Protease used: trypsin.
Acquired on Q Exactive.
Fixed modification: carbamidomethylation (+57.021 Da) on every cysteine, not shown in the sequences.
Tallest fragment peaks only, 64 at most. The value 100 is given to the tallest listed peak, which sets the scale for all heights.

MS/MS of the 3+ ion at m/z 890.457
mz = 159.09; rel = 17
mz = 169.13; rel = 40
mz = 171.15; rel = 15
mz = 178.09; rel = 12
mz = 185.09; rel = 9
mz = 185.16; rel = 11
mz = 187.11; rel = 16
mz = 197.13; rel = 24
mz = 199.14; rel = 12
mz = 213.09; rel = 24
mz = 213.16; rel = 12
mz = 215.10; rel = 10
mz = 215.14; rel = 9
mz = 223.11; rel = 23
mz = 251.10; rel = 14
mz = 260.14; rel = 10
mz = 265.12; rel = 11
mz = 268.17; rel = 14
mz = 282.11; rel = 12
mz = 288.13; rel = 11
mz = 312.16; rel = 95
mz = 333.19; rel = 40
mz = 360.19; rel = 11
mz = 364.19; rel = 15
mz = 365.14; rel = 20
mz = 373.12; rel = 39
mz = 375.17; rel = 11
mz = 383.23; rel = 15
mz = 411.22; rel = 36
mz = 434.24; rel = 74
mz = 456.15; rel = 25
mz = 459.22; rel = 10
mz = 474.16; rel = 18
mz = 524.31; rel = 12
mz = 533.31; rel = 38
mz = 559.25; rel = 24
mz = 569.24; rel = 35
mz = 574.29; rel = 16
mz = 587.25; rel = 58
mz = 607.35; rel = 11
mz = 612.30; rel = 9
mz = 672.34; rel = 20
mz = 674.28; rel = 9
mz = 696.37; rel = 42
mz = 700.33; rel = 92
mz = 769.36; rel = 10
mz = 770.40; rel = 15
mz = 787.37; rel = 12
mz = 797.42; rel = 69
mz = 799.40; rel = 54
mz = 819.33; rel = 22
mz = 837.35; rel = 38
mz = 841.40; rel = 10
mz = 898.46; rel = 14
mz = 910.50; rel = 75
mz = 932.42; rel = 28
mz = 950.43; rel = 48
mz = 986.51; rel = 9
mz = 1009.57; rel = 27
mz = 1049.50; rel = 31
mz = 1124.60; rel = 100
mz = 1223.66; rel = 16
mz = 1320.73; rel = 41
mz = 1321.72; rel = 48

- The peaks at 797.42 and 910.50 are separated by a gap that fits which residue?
  The spacing of 113.08 matches leucine or isoleucine (L/I), whose residue mass is 113.08.

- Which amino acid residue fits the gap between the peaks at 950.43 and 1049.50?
  The residue mass of valine (V) is 99.07, which matches the gap of 99.07.

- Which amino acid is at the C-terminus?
  K, that is, lysine.

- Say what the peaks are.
  333.19 -> y2 +WK, 434.24 -> y3 +T, 533.31 -> y4 +V, 696.37 -> y5 +Y, 797.42 -> y6 +T, 910.50 -> y7 +L, 1009.57 -> y8 +V, 1124.60 -> y9 +D, 1223.66 -> y10 +V, 1320.73 -> y11 +P, 251.10 -> b2 +YS, 837.35 -> b7, 950.43 -> b8 +I, 1049.50 -> b9 +V, 819.33 -> b7-H2O, 932.42 -> b8-H2O, 223.11 -> a2, 169.13 -> int PV-CO, 171.15 -> int VV-CO, 185.09 -> int SP, 185.16 -> int IV-CO, 187.11 -> int VS, 197.13 -> int PV, 199.14 -> int VV, 213.09 -> int PD, 213.16 -> int IV, 215.10 -> int VD, 215.14 -> int TL, 260.14 -> int TW-CO, 265.12 -> int TY, 288.13 -> int TW, 312.16 -> int PVD, 364.19 -> int TYV, 373.12 -> int PDC, 375.17 -> int CTL, 411.22 -> int PVDV, 474.16 -> int PDCT, 587.25 -> int PDCTL, 700.33 -> int PDCTLI, 159.09 -> immonium W, 1321.72 -> y11 isotope

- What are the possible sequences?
  * YSPDCTLIVVSNPVDVLTYVTWK (0.99)

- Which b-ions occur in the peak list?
  b2, b7, b8 and b9.

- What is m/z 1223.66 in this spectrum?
  m/z 1223.66 is assigned as y10, that is, the last 10 residues (VDVLTYVTWK), charge 1+.